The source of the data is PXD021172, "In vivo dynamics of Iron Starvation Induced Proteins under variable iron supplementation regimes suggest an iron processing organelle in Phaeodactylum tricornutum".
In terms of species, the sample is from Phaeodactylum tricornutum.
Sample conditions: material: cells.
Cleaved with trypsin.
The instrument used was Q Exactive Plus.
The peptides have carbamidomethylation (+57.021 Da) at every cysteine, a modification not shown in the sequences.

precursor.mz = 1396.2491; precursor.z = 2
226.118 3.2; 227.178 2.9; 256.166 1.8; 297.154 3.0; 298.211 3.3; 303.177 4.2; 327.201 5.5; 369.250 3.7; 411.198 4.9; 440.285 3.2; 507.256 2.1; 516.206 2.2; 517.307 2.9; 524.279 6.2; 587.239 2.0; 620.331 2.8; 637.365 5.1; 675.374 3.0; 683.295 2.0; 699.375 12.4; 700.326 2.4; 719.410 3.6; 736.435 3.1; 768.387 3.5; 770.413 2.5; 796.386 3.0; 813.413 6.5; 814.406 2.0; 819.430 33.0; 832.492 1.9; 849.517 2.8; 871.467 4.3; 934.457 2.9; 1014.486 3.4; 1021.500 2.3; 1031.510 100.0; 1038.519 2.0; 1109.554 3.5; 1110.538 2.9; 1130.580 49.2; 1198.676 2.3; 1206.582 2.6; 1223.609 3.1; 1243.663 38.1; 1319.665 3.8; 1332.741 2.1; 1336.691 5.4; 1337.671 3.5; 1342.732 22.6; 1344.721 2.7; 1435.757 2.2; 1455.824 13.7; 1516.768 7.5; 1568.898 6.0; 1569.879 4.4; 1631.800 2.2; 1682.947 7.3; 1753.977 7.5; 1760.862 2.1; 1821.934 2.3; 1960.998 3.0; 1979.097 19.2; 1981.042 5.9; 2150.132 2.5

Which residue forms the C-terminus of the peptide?
R, that is, arginine.

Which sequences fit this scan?
IIAAASDGNPQANLLVIVPDGSSATIQR
Reliability: firm
Next best: none

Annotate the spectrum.
303.177 (y2), 517.307 (y4), 675.374 (y6), 819.430 (y8), 934.457 (y9), 1031.510 (y10), 1130.580 (y11), 1243.663 (y12), 1342.732 (y13), 1455.824 (y14), 1568.898 (y15), 1682.947 (y16), 1753.977 (y17), 1979.097 (y19), 2150.132 (y21), 227.178 (b2), 298.211 (b3), 369.250 (b4), 440.285 (b5), 699.375 (b8), 813.413 (b9), 1038.519 (b11), 1109.554 (b12), 1223.609 (b13), 1336.691 (b14), 1014.486 (y10-NH3), 719.410 (y14-H2O(2+)), 796.386 (b9-NH3), 1021.500 (b11-NH3), 1206.582 (b13-NH3), 1319.665 (b14-NH3), 226.118 (int PQ), 256.166 (int IAA), 297.154 (int PQA), 327.201 (int IAAA), 411.198 (int NPQA), 524.279 (int PQANL), 637.365 (int PQANLL)

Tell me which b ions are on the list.
b2, b3, b4, b5, b8, b9, b11, b12, b13 and b14.

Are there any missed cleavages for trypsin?
It has none.